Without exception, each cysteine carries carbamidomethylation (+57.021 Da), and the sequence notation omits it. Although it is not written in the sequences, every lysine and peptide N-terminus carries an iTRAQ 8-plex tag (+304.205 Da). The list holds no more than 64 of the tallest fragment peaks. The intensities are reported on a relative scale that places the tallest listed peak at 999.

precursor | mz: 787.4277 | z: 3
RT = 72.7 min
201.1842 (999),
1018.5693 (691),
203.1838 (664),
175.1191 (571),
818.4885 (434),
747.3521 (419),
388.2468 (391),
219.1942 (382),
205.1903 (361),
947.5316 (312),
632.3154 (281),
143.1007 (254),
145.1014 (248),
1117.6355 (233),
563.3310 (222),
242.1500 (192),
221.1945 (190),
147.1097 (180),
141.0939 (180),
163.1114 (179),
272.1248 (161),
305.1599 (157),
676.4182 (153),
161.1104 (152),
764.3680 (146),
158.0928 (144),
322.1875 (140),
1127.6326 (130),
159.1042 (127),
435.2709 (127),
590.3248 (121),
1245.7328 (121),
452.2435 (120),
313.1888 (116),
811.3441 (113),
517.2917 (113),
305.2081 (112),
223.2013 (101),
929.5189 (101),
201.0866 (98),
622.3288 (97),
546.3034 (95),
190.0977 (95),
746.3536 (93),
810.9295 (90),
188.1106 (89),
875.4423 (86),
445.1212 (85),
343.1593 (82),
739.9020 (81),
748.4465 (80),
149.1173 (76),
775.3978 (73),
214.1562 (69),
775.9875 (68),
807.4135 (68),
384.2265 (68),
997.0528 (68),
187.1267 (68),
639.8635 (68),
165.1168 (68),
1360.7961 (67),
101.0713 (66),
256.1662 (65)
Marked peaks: 175.1191 (y1), 322.1875 (y2), 435.2709 (y3), 563.3310 (y4), 676.4182 (y5), 818.4885 (y7), 947.5316 (y8), 1018.5693 (y9), 1117.6355 (y10), 452.2435 (b1), 811.3441 (b4), 622.3288 (b5++), 807.4135 (b9++), 158.0928 (y1-NH3), 305.1599 (y2-NH3), 546.3034 (y4-NH3), 929.5189 (y8-H2O), 517.2917 (b2-CH4SO), 632.3154 (b3-CH4SO), 747.3521 (b4-CH4SO), 256.1662 (int(AAI)), 272.1248 (int(AEA)), 313.1888 (int(AIQ)), 343.1593 (int(AEAA)), 384.2265 (int(AAIQ)), 101.0713 (immonium Q), 305.2081 (intact tag)
Top hit: M(+15.99)EDDKVAEAAIQIFR [high]
Theoretical neutral mass: 2359.2667 Da; Precursor mass error: -2.3 ppm; Matched intensity: 45%; Backbone bonds with an ion: 12 of 14; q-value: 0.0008; Protein match: Sister chromatid cohesion protein PDS5 homolog A (Pds5a, A4L9P7); Residues the ladder does not order: E2-D4

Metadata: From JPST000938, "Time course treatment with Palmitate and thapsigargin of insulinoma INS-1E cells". Source species: Rattus rattus. Experimental condition: material: INS-1E insulinoma cells; strain: INS-1E. The protease here was trypsin. Precursors were fragmented using HCD; instrument: LTQ Orbitrap Velos.